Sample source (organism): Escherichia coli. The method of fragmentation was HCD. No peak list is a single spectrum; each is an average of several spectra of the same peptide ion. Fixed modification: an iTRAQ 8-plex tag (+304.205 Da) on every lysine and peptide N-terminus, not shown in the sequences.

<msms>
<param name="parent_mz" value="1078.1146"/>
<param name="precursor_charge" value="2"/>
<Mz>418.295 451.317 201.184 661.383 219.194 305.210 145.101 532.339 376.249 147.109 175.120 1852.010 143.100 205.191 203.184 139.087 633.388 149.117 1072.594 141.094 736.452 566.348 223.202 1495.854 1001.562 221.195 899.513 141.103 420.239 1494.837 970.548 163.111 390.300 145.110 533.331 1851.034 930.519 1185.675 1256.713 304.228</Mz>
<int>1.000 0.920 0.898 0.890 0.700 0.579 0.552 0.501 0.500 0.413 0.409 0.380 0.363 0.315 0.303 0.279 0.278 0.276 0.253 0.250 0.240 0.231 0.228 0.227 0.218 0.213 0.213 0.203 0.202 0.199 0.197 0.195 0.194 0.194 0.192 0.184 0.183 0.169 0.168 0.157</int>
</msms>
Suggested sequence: INEPTAAALAYGLDK
Certainty: firm
Modified residues: only the fixed ones; Calculated monoisotopic mass: 2154.2146 Da; Matched intensity: 47%; Bond coverage: 11 of 14; Species: Escherichia coli; Residues the ladder does not order: P4-A6, G12-L13
Peaks accounted for: intact tag (305.210), a1 (390.300), b1 (418.295), y1 (451.317), b2 (532.339), y2 (566.348), a3 (633.388), b3 (661.383), y4 (736.452), y5 (899.513), b6 (930.519), y6 (970.548), b7 (1001.562), b8 (1072.594), b9 (1185.675), b10 (1256.713), y12 (1494.837), y12 iso1 (1495.854)